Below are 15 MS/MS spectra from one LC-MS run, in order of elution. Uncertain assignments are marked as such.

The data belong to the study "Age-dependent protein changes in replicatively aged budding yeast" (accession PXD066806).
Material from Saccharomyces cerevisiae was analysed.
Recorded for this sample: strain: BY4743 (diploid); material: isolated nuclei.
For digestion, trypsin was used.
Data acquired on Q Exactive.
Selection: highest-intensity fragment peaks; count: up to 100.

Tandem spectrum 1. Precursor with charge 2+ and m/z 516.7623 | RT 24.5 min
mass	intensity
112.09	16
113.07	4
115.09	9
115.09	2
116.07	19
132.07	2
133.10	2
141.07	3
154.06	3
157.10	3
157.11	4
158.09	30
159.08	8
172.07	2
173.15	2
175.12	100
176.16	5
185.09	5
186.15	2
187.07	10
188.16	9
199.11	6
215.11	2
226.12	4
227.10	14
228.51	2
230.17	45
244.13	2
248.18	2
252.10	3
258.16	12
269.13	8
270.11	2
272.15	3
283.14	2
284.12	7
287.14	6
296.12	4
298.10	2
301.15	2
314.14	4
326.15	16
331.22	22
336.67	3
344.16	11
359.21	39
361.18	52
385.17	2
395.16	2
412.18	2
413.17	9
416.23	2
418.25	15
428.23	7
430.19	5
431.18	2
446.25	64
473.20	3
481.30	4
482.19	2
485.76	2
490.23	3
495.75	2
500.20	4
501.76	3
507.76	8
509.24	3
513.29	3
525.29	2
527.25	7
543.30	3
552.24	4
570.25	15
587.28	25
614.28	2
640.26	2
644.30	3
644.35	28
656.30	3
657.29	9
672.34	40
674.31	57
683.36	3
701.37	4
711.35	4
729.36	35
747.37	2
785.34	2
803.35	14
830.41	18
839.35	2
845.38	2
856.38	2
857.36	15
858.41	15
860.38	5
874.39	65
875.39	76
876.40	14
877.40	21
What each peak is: y1 at 175.12, b2 at 446.25, y6 at 674.31, y3 at 361.18, tag ion at 230.17, b4 at 672.34, b1 at 359.21, b5 at 729.36, y1-17 at 158.09, a4 at 644.35, y5 at 587.28, a1 at 331.22, a6 at 830.41, imm(R-17) at 112.09, b6 at 858.41, y5-17 at 570.25, a2 at 418.25, int. PE at 227.10, y3-17 at 344.16, int. EG at 187.07, y6-17 at 657.29, int. PEGE at 413.17, p-18^2 at 507.76, int. EG-28 at 159.08, b2-18 at 428.23, int. PEG at 284.12, y2-17 at 287.14, int. PE-28 at 199.11, int. SP at 185.09, b5-18 at 711.35, int. SPE at 314.14, y1-18 at 157.11, a5 at 701.37, int. SPE-18 at 296.12, y4 at 490.23, int. SP-28 at 157.10, y4-17 at 473.20, y6-18 at 656.30, b3 at 543.30, b3-18 at 525.29
Best match: [TMT6plex]-ESPEGER
Match probability: 99%
Alternative assignments: none found
Bond coverage: 6 of 6

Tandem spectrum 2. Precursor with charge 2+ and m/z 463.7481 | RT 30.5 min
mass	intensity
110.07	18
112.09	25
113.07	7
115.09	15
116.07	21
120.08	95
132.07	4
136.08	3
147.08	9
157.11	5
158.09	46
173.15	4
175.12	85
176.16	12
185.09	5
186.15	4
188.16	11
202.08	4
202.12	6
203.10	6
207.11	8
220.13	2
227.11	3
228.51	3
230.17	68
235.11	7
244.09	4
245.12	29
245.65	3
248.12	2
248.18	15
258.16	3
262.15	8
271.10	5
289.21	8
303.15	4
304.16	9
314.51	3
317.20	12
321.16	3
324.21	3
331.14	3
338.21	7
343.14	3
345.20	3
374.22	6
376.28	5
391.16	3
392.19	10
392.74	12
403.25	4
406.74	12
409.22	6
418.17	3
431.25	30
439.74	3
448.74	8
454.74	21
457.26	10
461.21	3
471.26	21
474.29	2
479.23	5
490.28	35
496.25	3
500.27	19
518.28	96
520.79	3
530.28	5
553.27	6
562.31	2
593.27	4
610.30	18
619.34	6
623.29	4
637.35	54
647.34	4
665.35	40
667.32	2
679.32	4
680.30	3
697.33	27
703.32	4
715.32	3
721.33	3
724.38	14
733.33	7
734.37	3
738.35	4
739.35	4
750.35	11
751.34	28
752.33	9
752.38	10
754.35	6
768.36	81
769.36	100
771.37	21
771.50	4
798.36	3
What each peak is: b4 at 518.28, imm(F) at 120.08, y1 at 175.12, tag ion at 230.17, a5 at 637.35, y1-17 at 158.09, b5 at 665.35, a4 at 490.28, b3 at 431.25, y2-17 at 245.12, imm(R-17) at 112.09, p-18^2 at 454.74, b4-18 at 500.27, y6 at 610.30, a6 at 724.38, b1 at 317.20, b6 at 752.38, y3-17 at 392.19, int. SF-28 at 207.11, a1 at 289.21, y2 at 262.15, int. SF at 235.11, b2 at 374.22, y3 at 409.22, y5 at 553.27, y4-17 at 479.23, y1-18 at 157.11, y6-17 at 593.27, int. GGS at 202.08, a3 at 403.25, b5-18 at 647.34, y4 at 496.25, b6-18 at 734.37
Best match: [TMT6plex]-SGGSFSR
Match probability: 99%
Alternative assignments: none found
Bond coverage: 6 of 6
Protein match: Keratin, type I cytoskeletal 10 (KRT10, P13645)

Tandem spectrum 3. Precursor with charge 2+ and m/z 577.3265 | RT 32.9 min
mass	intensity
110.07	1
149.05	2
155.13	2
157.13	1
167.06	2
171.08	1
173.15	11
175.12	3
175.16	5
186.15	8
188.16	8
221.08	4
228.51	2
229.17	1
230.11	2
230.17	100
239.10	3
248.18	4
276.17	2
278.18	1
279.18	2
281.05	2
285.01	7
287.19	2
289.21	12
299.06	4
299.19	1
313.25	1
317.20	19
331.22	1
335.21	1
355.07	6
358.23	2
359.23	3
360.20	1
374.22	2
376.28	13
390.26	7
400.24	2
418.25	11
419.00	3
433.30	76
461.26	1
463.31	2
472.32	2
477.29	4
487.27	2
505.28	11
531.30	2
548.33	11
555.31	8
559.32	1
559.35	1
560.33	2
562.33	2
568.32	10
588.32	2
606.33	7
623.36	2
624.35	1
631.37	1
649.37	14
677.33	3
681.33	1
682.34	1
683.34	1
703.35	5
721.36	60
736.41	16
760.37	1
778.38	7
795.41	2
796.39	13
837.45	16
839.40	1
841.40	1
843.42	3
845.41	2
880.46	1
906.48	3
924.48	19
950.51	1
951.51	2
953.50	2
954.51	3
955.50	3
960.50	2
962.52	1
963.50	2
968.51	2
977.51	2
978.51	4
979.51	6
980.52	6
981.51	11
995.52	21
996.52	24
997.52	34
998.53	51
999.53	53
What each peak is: tag ion at 230.17, y2 at 433.30, b5 at 721.36, b1 at 317.20, y6 at 837.45, y5 at 736.41, y4 at 649.37, y1 at 376.28, a1 at 289.21, y3 at 548.33, b2 at 418.25, b3 at 505.28, p-18^2 at 568.32, a2 at 390.26, b4 at 606.33, b6 at 778.38, b5-18 at 703.35, a3 at 477.29, b4-18 at 588.32, b2-18 at 400.24, y3-17 at 531.30, b3-18 at 487.27, b6-18 at 760.37, y4-18 at 631.37
Best match: [TMT6plex]-STSTDGK[TMT6plex]
Match probability: 99%
Alternative assignments: none found
Bond coverage: 6 of 6
Protein match: Histone H2B.1 (HTB1, P02293)

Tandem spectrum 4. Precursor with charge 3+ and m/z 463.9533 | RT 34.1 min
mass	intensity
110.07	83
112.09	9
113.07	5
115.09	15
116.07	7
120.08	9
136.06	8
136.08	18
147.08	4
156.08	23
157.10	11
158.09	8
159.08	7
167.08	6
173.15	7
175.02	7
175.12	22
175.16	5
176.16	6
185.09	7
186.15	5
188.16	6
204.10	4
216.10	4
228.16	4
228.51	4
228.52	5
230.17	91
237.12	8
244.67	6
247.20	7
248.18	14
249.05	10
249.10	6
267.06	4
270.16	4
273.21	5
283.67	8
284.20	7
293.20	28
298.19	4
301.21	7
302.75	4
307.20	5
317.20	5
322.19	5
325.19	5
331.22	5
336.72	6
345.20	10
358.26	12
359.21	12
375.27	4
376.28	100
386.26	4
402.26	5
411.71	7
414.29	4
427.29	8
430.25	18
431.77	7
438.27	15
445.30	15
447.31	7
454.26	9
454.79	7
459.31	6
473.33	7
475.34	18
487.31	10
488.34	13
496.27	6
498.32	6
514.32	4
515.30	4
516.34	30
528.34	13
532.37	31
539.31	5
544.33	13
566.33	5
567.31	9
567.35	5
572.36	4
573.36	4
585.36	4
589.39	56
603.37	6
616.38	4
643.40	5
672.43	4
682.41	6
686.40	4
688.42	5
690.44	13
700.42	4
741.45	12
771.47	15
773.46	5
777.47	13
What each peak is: y1 at 376.28, tag ion at 230.17, y4 at 589.39, y3 at 532.37, b3 at 516.34, y2 at 475.34, b2 at 445.30, y5 at 690.44, a3 at 488.34, y6 at 777.47, y1-18 at 358.26, b2-18 at 427.29, y5-18^2 at 336.72, b3-18 at 498.32, b5-18 at 682.41, b4^2 at 307.20, y5-18 at 672.43, int. TGG at 216.10, b5 at 700.42, y4-17 at 572.36, b4-18^2 at 298.19
Best match: K[TMT6plex]SAPSTGGVK[TMT6plex]
Match probability: 55%
Alternative assignments: [TMT6plex]-KSAPSTGGVK[TMT6plex], probability 40%
The site of the modification is ambiguous.
Protein match: Histone H3 (HHT1, P61830)

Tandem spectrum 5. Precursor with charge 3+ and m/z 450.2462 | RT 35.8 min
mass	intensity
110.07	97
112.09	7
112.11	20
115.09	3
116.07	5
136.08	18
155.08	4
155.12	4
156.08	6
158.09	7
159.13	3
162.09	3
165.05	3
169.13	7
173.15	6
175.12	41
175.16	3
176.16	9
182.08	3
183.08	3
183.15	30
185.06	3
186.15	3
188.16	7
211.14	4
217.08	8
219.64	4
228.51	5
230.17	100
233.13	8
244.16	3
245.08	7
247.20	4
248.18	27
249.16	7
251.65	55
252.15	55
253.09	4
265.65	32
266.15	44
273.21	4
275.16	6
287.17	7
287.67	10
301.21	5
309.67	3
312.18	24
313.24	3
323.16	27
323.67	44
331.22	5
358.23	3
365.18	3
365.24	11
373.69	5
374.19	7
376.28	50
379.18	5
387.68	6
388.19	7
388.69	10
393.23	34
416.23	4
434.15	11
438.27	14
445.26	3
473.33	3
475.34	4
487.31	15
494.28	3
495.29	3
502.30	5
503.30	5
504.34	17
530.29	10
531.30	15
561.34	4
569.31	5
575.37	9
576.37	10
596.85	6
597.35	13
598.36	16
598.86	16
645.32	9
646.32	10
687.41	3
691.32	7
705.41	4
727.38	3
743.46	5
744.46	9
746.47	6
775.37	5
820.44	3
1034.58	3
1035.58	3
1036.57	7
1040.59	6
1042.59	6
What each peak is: tag ion at 230.17, imm(H) at 110.07, y1 at 376.28, b1 at 393.23, b2^2 at 265.65, b3^2 at 323.16, imm(Y) at 136.08, y2 at 504.34, y2-17 at 487.31, a1 at 365.24, b2 at 530.29, y3 at 575.37, b3 at 645.32, b4^2 at 387.68, a2 at 502.30, y2-17^2 at 244.16
Best match: [TMT6plex]-YHDEAQK[TMT6plex]
Match probability: 95%
Alternative assignments: none found
Bond coverage: 6 of 6
Protein match: V-type proton ATPase catalytic subunit A (VMA1, P17255)

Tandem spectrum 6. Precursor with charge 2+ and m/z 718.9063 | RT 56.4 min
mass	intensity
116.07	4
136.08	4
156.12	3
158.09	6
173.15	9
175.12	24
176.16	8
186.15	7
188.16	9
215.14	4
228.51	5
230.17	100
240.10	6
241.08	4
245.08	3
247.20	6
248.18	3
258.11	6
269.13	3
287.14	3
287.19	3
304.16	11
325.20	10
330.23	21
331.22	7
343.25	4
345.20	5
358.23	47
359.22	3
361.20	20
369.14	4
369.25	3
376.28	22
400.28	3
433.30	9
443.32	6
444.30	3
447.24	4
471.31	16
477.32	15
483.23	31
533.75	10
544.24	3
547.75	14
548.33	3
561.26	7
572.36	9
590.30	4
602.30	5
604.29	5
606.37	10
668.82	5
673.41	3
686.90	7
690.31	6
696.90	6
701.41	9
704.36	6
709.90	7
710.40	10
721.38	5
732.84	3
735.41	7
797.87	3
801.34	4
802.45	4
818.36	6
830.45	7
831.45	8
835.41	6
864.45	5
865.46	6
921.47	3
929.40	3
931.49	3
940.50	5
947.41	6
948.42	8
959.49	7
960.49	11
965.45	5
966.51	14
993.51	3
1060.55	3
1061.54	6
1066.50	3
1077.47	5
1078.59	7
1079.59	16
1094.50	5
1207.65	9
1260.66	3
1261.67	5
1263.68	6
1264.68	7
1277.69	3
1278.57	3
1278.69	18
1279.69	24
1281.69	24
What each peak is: tag ion at 230.17, b1 at 358.23, y1 at 376.28, a1 at 330.23, y7 13C at 1079.59, b2 at 471.31, y2 at 477.32, b6 13C at 960.49, y3 at 606.37, b4 at 701.41, b3 at 572.36, b5 13C at 831.45, b5 at 830.45, y7 at 1078.59, y4 at 735.41, b6 at 959.49, a2 at 443.32, y5 13C at 865.46, y5 at 864.45, a5 at 802.45, a4 at 673.41, a6 at 931.49
Best match: [TMT6plex]-QLTEEETK[TMT6plex] at M+1
Match probability: 99%
Alternative assignments: none found
Bond coverage: 7 of 7
Protein match: 60S ribosome subunit biogenesis protein NIP7 (NIP7, Q08962)

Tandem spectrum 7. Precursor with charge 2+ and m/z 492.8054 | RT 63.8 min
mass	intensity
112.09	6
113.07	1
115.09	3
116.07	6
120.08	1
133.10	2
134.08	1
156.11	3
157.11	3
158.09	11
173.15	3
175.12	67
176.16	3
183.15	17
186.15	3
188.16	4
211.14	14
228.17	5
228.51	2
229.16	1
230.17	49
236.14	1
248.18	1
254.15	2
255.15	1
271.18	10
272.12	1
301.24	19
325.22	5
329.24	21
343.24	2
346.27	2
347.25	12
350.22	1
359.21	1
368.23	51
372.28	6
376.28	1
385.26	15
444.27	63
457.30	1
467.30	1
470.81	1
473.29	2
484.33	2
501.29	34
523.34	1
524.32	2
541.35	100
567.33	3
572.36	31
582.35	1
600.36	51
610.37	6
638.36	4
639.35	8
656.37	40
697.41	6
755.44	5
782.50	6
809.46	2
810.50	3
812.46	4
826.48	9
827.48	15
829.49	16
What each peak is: y5 at 541.35, y1 at 175.12, b2 at 444.27, y3-17 at 368.23, b4 at 600.36, tag ion at 230.17, y6 at 656.37, b3 at 501.29, a4 at 572.36, b1 at 329.24, a1 at 301.24, int. PL-28 at 183.15, y3 at 385.26, int. PL at 211.14, y1-17 at 158.09, y5^2 at 271.18, y6-17 at 639.35, a6 at 782.50, b5 at 697.41, imm(R-17) at 112.09, b6 at 810.50, y1-18 at 157.11, y4 at 484.33, int. GVP at 254.15, y5-17 at 524.32, a3 at 473.29, b4-18 at 582.35, y4-17 at 467.30, int. N[Deamidated]GV at 272.12
Best match: [TMT6plex]-VN[Deamidated]GVPLR
Match probability: 99%
Alternative assignments: none found
Bond coverage: 6 of 6

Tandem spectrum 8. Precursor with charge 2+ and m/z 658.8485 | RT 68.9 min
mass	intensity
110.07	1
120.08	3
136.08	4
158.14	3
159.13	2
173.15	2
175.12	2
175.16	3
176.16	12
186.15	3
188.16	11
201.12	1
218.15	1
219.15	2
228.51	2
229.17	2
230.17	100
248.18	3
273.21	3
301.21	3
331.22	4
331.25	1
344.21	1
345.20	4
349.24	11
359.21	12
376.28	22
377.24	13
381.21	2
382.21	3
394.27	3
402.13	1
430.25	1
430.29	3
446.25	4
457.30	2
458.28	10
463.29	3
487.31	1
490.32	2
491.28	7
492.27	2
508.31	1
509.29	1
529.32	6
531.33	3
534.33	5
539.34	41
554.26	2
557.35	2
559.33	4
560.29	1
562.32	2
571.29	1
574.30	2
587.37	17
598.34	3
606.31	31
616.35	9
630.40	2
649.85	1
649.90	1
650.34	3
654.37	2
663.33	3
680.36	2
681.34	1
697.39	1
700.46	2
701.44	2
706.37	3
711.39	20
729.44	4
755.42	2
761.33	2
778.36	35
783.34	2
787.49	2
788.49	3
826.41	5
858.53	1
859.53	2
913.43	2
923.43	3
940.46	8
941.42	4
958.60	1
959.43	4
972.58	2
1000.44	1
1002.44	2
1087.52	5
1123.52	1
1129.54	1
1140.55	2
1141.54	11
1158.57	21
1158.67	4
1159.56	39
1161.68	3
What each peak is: tag ion at 230.17, y2 at 539.34, b5 at 778.36, b3 at 606.31, y1 at 376.28, y4 at 711.39, b1 at 377.24, a1 at 349.24, y6 at 940.46, b2 at 491.28, y5 at 826.41, b6 at 941.42, imm(Y) at 136.08, p-17^2 at 650.34, b4 at 663.33, y6-17 at 923.43, imm(F) at 120.08, a2 at 463.29, y3 at 654.37, a6 at 913.43, b5-17 at 761.33, p-18^2 at 649.85, int. NN[Deamidated]GD at 402.13
Best match: [TMT6plex]-FNN[Deamidated]GDYK[TMT6plex]
Match probability: 99%
Alternative assignments: none found
Bond coverage: 6 of 6
Protein match: Glycogen phosphorylase (GPH1, P06738)

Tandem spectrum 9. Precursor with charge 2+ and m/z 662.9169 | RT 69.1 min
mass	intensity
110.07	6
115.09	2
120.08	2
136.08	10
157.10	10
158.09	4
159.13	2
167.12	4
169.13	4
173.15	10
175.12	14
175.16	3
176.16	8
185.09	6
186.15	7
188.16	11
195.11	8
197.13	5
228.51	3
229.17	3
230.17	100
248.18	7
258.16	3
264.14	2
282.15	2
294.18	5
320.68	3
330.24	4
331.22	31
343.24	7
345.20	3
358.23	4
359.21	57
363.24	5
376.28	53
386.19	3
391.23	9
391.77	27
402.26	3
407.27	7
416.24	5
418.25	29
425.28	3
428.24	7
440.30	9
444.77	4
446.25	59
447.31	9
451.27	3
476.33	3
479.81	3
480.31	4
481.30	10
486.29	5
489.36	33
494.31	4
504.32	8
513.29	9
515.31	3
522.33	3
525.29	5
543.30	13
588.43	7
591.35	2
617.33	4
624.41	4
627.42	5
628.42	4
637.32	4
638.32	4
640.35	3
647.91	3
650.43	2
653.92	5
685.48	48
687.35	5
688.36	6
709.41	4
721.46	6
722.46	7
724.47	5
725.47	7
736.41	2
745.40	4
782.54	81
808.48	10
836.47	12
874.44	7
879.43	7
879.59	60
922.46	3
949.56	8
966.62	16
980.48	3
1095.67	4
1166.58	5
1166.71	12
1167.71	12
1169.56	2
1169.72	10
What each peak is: tag ion at 230.17, y5 at 782.54, y6 at 879.59, b2 at 446.25, b1 at 359.21, y1 at 376.28, y4 at 685.48, y2 at 489.36, a1 at 331.22, a2 at 418.25, y5^2 at 391.77, y7 at 966.62, b3 at 543.30, b6 at 836.47, int. SP-28 at 157.10, a6 at 808.48, y6^2 at 440.30, int. PPPV at 391.23, int. PPPVL at 504.32, int. PP at 195.11, b7 at 949.56, y3 at 588.43, y4^2 at 343.24, b2-18 at 428.24, int. PPVL at 407.27, int. SP at 185.09, int. PPV at 294.18, b3-18 at 525.29, int. PV at 197.13, p-18^2 at 653.92, int. PV-28 at 169.13, int. PP-28 at 167.12, b4 at 640.35, a3 at 515.31, int. SPP at 282.15, int. SPP-18 at 264.14
Best match: [TMT6plex]-ESPPPVLK[TMT6plex]
Match probability: 99%
Alternative assignments: none found
Bond coverage: 7 of 7
Protein match: Vacuolar protein sorting-associated protein 1 (VPS1, P21576)

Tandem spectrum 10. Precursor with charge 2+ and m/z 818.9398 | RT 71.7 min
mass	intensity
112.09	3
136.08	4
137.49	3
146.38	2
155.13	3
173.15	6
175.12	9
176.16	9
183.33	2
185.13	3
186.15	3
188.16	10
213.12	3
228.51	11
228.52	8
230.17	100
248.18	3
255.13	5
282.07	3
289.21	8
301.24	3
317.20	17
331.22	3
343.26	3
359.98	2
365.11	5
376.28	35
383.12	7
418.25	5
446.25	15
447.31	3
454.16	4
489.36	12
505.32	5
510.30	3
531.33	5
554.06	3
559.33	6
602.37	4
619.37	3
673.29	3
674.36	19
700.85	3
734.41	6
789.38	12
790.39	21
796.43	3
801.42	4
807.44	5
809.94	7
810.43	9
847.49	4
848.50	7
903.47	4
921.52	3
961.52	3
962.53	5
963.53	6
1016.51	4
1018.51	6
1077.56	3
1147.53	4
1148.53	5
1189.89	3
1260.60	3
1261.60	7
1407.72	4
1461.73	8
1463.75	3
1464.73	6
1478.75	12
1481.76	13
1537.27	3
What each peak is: tag ion at 230.17, y1 at 376.28, b5 13C at 790.39, b4 at 674.36, b1 at 317.20, b2 at 446.25, b5 at 789.38, a1 at 289.21, y6 13C2 at 963.53, b3 at 559.33, a2 at 418.25, a3 at 531.33, y2 at 505.32, y6 13C at 962.53, b7 at 1016.51, y6 at 961.52, y3 at 619.37
Best match: [TMT6plex]-SEIDDLNNEK[TMT6plex] at M+2
Match probability: 99%
Alternative assignments: none found
Bond coverage: 8 of 9
Protein match: Uncharacterized protein YGR130C (YGR130C, P53278)

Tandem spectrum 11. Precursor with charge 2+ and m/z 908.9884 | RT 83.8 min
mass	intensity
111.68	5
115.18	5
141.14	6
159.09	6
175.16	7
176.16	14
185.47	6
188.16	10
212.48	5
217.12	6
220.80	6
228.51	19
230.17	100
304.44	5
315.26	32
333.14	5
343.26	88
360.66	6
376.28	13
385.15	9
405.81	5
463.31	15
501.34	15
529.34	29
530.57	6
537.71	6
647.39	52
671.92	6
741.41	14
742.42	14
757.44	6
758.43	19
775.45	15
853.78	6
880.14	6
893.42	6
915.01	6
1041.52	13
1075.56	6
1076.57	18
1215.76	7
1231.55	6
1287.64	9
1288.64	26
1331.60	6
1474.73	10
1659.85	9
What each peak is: tag ion at 230.17, b1 at 343.26, y4 at 647.39, a1 at 315.26, b2 at 529.34, y10 13C at 1288.64, y5-17 at 758.43, y8 13C at 1076.57, y2 at 463.31, a2 at 501.34, y5 at 775.45, b4 13C at 742.42, b4 at 741.41, y1 at 376.28, b7 at 1041.52, y10 at 1287.64, y8 at 1075.56, y5-18 at 757.44, imm(W) at 159.09
Best match: [TMT6plex]-LWPN[Deamidated]GQDQPSSK[TMT6plex] at M+1
Match probability: 90%
Alternative assignments: none found
Bond coverage: 7 of 11

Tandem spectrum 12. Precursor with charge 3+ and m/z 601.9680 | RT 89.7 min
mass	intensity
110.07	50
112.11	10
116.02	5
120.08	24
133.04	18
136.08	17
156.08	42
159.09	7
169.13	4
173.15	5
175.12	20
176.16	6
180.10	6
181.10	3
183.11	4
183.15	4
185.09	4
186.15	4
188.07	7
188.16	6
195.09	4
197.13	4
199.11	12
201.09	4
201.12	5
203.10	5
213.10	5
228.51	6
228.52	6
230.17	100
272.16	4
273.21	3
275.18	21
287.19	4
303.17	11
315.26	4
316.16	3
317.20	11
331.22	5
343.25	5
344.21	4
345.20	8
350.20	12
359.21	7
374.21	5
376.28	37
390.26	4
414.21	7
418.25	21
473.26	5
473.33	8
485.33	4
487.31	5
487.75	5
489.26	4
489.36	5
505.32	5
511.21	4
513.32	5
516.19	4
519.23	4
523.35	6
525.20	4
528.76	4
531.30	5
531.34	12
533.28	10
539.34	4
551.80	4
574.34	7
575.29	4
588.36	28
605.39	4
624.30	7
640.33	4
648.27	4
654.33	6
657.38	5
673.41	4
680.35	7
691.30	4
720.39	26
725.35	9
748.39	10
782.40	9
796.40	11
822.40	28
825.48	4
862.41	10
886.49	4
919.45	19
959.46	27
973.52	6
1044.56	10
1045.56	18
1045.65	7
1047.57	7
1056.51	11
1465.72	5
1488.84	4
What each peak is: tag ion at 230.17, imm(H) at 110.07, y1 at 156.08, b4 at 588.36, y10 at 959.46, a5 at 720.39, b2 at 418.25, imm(C(cam)) at 133.04, b3 at 531.34, b1 at 317.20, y11 at 1056.51, y9 at 862.41, b5 at 748.39, y2 at 213.10, b3-18 at 513.32, y7 at 648.27, a2 at 390.26, y2-18 at 195.09, int. TLG at 272.16, y11^2 at 528.76
Best match: [TMT6plex]-STLGC[Carbamidomethyl]PPTIEIGGGGH + a sodium ion in place of a proton (+21.982 Da) (site open)
Match probability: 90%
Alternative assignments: none found
Protein match: Mitochondrial phosphate carrier protein (MIR1, P23641)

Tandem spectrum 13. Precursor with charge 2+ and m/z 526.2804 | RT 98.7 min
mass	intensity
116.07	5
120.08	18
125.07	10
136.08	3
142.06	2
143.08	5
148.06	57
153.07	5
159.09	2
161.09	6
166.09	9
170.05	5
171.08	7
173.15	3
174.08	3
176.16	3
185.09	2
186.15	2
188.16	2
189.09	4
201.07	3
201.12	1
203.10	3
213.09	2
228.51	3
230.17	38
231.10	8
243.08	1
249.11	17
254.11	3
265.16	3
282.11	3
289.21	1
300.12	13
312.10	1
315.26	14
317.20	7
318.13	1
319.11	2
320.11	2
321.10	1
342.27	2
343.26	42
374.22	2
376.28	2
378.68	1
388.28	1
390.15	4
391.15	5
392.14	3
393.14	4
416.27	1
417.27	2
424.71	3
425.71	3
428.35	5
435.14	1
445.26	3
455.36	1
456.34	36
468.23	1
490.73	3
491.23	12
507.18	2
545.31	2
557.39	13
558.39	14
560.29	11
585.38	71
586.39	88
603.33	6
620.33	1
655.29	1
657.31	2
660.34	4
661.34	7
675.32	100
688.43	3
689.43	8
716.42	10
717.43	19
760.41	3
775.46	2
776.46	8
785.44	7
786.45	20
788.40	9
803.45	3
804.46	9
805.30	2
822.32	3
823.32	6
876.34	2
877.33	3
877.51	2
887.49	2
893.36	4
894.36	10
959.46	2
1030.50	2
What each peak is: b3 at 585.38, y1 at 148.06, b1 at 343.26, tag ion at 230.17, b2 at 456.34, y2 at 249.11, a1 at 315.26, a3 at 557.39, b4 at 716.42, y2-18 at 231.10, b5-18 at 785.44, a2 at 428.35, a4 at 688.43, b5 at 803.45, a5 at 775.46, y3-18 at 318.13
Best match: [TMT6plex]-LLEMSTE
Match probability: 98%
Alternative assignments: none found
Bond coverage: 6 of 6
Protein match: Small ribosomal subunit protein uS19 (RPS15, Q01855)

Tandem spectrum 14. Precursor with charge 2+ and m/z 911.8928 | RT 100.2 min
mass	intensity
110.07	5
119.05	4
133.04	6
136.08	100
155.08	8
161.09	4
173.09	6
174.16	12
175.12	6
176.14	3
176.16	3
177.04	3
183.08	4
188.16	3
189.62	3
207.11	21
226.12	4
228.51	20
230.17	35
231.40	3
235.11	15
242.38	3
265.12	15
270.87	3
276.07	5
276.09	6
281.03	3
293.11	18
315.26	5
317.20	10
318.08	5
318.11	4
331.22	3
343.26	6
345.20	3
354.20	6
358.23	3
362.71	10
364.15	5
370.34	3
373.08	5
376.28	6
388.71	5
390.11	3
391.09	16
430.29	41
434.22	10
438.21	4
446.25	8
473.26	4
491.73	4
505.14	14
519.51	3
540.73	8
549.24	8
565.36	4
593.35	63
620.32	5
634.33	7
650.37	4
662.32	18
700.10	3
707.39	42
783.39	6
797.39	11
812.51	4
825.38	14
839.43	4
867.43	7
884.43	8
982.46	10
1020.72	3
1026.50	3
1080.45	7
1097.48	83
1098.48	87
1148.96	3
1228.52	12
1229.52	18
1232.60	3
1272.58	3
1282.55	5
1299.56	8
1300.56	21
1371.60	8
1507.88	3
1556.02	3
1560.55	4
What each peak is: imm(Y) at 136.08, b7 13C at 1098.48, b7 at 1097.48, b3 at 593.35, b4 at 707.39, b2 at 430.29, tag ion at 230.17, b8 13C at 1229.52, int. C[Carbamidomethyl]DD at 391.09, int. NC[Carbamidomethyl]DD at 505.14, b8 at 1228.52, b1 at 317.20, b6 at 982.46, b9 at 1299.56, b5 at 867.43, b7-17 at 1080.45, imm(C(cam)) at 133.04, int. AYE at 364.15, a3 at 565.36, y2 at 161.09, a5 at 839.43, int. DMA at 318.11, int. NC[Carbamidomethyl]D at 390.11
Best match: [TMT6plex]-SLYNC[Carbamidomethyl]DDMAAYEAA
Match probability: 99%
Alternative assignments: none found
Bond coverage: 10 of 13
Protein match: Glycogen phosphorylase (GPH1, P06738)

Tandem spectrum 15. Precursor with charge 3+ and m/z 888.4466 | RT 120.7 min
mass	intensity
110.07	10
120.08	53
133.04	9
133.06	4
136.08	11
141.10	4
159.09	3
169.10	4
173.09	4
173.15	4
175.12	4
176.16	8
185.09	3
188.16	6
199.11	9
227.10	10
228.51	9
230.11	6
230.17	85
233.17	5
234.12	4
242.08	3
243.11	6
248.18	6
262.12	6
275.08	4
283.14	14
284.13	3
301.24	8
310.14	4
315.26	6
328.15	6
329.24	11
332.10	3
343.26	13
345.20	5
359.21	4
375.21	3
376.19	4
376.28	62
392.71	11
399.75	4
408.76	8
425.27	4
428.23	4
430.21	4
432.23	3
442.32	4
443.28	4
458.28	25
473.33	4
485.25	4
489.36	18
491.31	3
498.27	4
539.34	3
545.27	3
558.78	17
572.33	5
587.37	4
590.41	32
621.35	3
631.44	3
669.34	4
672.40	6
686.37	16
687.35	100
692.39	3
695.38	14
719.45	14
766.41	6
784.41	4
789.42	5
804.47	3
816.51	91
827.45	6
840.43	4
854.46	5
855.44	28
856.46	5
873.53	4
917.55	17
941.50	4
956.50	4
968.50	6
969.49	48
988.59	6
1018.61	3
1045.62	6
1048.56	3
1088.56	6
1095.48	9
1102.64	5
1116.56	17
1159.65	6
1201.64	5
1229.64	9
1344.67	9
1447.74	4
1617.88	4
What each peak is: b5 at 687.35, y5 at 816.51, tag ion at 230.17, y1 at 376.28, imm(F) at 120.08, b8 at 969.49, y3 at 590.41, b7 at 855.44, b2 at 458.28, y2 at 489.36, b9 at 1116.56, y6 at 917.55, int. PAN at 283.14, y4 at 719.45, b1 at 343.26, int. PE at 227.10, b11 at 1344.67, int. TP at 199.11, imm(C(cam)) at 133.04, b10 at 1229.64, y5^2 at 408.76, y10 at 1159.65, int. GAT at 230.11, a7 at 827.45, y8 at 1045.62, a1 at 315.26, a9 at 1088.56, int. GGGA at 243.11, int. NF at 262.12, int. TPE at 328.15, y7 at 988.59, b4 at 572.33, y9 at 1102.64, a10 at 1201.64, b5-18 at 669.34, b6 at 784.41, int. TPE-18 at 310.14, int. FLD at 376.19, y5-18^2 at 399.75, int. NF-28 at 234.12, a8 at 941.50, b3-17 at 498.27, int. PA-28 at 141.10, int. PANF at 430.21, int. C[Carbamidomethyl]GG at 275.08, int. PA at 169.10, int. AT at 173.09, int. DPA at 284.13, int. NFL at 375.21, int. C[Carbamidomethyl]GGG at 332.10
Best match: [TMT6plex]-LN[Deamidated]GGDPANFLDC[Carbamidomethyl]GGGATPETIK[TMT6plex]
Match probability: 99%
Alternative assignments: none found
Bond coverage: 20 of 21
Protein match: Succinate--CoA ligase [ADP-forming] subunit beta, mitochondrial (LSC2, P53312)